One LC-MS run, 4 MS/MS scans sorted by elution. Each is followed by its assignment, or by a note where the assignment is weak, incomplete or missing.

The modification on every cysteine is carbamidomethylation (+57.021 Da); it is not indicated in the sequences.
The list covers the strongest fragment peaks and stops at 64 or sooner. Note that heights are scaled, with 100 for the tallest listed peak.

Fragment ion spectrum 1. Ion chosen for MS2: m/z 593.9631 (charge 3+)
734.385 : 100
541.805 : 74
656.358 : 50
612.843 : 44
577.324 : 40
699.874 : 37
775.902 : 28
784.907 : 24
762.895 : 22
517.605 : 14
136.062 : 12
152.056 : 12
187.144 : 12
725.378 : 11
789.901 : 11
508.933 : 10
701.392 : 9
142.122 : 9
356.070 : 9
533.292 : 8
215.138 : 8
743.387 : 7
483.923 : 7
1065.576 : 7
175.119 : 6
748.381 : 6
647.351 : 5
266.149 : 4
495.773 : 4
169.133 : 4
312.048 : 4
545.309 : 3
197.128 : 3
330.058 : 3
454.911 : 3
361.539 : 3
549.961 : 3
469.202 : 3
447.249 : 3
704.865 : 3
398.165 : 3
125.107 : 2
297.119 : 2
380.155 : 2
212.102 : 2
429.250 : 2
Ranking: {"LTS[Phospho]SSAAPQRPISTQR": 0.95}
PTMs: phosphorylation on S3
Organism: Homo sapiens
Measured neutral mass: 1778.867 Da
Specificity: one end was not made by the enzyme
Order not fixed by the main ion series: L1-T2, P8-Q9, P11-Q15
Peak identities: {"175.119": "y1", "187.144": "a2", "197.128": "b2-H2O", "215.138": "b2", "429.250": "y7²⁺", "533.292": "y9-NH3²⁺", "541.805": "y9²⁺", "577.324": "y10²⁺", "612.843": "y11²⁺", "647.351": "y12-H2O²⁺", "656.358": "y12²⁺", "699.874": "y13²⁺", "701.392": "y6", "734.385": "y14-H3PO4²⁺", "784.907": "y15-H3PO4²⁺", "1065.576": "y9-NH3"}

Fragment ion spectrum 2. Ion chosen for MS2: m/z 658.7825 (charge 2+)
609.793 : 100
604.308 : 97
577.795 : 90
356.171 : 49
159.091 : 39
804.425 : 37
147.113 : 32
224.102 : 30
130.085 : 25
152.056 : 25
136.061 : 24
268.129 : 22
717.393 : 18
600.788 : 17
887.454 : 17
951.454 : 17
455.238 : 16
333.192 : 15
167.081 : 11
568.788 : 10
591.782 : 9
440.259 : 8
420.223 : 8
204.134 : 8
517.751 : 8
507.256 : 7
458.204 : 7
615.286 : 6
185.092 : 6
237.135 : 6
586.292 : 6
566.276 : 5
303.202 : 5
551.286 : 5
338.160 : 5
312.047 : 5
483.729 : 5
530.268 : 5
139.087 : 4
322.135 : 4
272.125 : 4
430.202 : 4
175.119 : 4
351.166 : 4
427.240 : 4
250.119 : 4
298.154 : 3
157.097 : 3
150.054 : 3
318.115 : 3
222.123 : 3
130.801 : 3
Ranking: {"SPT[Phospho]M[Oxidation]SLPSSWK": 0.80, "S[Phospho]PTM[Oxidation]SLPSSWK": 0.20}
Organism: Homo sapiens
Measured neutral mass: 1315.550 Da
Peak identities (top candidate): {"130.085": "y1-NH3", "147.113": "y1", "157.097": "a2", "159.091": "imm W", "167.081": "b2-H2O", "185.092": "b2", "268.129": "b3-H3PO4", "272.125": "PSS internal", "333.192": "y2", "420.223": "y3", "458.204": "PSSW internal", "507.256": "y4", "517.751": "y9-H3PO4²⁺", "566.276": "y10-H3PO4²⁺", "586.292": "y5-H2O", "604.308": "y5", "609.793": "p-H3PO4²⁺", "615.286": "b6-H3PO4", "717.393": "y6", "804.425": "y7", "951.454": "y8"}

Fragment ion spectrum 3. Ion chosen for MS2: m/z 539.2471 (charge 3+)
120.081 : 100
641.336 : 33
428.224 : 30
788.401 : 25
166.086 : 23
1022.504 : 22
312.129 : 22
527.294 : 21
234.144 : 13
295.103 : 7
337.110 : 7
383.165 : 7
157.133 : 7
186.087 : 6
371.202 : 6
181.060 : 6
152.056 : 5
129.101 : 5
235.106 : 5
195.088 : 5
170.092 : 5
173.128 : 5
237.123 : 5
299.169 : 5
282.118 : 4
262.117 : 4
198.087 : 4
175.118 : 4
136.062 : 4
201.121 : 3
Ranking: {"S[Phospho]QNAISFFNVGHSK": 0.99}
PTMs: phosphorylation on S1
Organism: Homo sapiens
Measured neutral mass: 1614.719 Da
Specificity: one end was not made by the enzyme
Order not fixed by the main ion series: S1-I5, S6-F7, S13-K14
Peak identities: {"120.081": "imm F", "129.101": "y1-H2O", "173.128": "IS-CO internal", "186.087": "NA internal", "195.088": "GH internal", "198.087": "b2-H3PO4", "201.121": "IS internal", "234.144": "y2", "235.106": "SF internal", "262.117": "FN internal", "282.118": "GHS internal", "299.169": "NAI internal", "312.129": "b3-H3PO4", "371.202": "y3", "383.165": "b4-H3PO4", "428.224": "y4", "527.294": "y5", "641.336": "y6", "788.401": "y7", "1022.504": "y9"}

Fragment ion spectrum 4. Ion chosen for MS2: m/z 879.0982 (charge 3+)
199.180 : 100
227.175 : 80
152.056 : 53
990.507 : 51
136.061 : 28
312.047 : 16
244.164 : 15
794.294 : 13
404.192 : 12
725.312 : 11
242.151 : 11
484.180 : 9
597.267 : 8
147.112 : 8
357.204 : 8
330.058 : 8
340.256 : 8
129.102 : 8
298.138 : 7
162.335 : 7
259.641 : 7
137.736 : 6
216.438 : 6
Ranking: {"LIIQS[Phospho]SN[Deamidated]GHITTTPTPTQFLCPK": 0.70}
Measured neutral mass: 2634.273 Da
Peak identities: {"129.102": "y1-H2O", "147.112": "y1", "199.180": "a2", "227.175": "b2", "242.151": "IQ internal", "244.164": "y2", "340.256": "b3", "404.192": "y3", "990.507": "y8"}

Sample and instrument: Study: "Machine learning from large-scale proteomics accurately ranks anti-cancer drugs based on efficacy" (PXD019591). Sample: Homo sapiens. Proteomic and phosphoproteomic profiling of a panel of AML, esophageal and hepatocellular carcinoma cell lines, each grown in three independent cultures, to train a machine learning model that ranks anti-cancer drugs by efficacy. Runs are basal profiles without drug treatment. Sample conditions: material: cancer cell line. Cleaved with trypsin. The instrument in this experiment was Q Exactive Plus.